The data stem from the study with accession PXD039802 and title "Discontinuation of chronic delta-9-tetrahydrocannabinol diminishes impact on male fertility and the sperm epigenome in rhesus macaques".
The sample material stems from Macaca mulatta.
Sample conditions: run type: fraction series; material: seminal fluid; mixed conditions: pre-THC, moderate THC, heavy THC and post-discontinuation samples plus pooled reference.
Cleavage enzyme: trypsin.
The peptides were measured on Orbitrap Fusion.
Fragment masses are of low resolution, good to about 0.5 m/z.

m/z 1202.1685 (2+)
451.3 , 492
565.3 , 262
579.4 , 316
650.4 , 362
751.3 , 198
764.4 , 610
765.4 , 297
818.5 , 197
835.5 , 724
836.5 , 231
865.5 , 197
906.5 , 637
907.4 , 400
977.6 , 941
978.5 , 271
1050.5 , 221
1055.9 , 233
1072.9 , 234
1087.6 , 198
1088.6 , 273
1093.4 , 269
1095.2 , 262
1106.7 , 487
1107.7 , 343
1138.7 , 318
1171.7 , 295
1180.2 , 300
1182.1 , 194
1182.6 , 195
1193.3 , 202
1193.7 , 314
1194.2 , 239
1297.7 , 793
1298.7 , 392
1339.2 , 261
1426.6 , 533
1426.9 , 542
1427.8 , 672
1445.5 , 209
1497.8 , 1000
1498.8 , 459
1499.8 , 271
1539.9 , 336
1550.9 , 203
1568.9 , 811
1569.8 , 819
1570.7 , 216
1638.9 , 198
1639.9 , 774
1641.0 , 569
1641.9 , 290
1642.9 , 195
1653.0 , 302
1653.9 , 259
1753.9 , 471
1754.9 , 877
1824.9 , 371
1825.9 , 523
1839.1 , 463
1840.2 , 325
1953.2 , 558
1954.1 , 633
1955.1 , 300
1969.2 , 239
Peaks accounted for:
| m/z | ion |
|---|---|
| 451.3 | y1 |
| 579.4 | y2 |
| 650.4 | y3 |
| 764.4 | y4 |
| 835.5 | y5 |
| 906.5 | y6 |
| 977.6 | y7 |
| 1106.7 | y8 |
| 1653.0 | y10 |
| 1839.1 | y11 |
| 565.3 | b2 |
| 751.3 | b3 |
| 865.5 | b4 |
| 1297.7 | b5 |
| 1426.9 | b6 |
| 1497.8 | b7 |
| 1568.9 | b8 |
| 1639.9 | b9 |
| 1753.9 | b10 |
| 1824.9 | b11 |
| 1953.2 | b12 |
| 818.5 | y5-NH3 |
| 1088.6 | y8-H2O |
| 1550.9 | b8-H2O |
| 1193.3 | prec-H2O^2 |
| 765.4 | y4 isotope |
| 836.5 | y5 isotope |
| 907.4 | y6 isotope |
| 978.5 | y7 isotope |
| 1107.7 | y8 isotope |
| 1298.7 | b5 isotope |
| 1498.8 | b7 isotope |
| 1569.8 | b8 isotope |
| 1641.0 | b9 isotope |
| 1653.9 | y10 isotope |
| 1840.2 | y11 isotope |
| 1954.1 | b12 isotope |
ID: (tmtpro)-MEWNK(tmtpro)EAAANAQK(tmtpro)
Probability correct: 0.99
Molecular formula: C87[13C]21H174N22[15N]6O30S; Explained intensity: 67%; Backbone bonds with an ion: 11 of 12; Observed mass: 2402.322 Da; Residues whose order the peaks leave open: M1-E2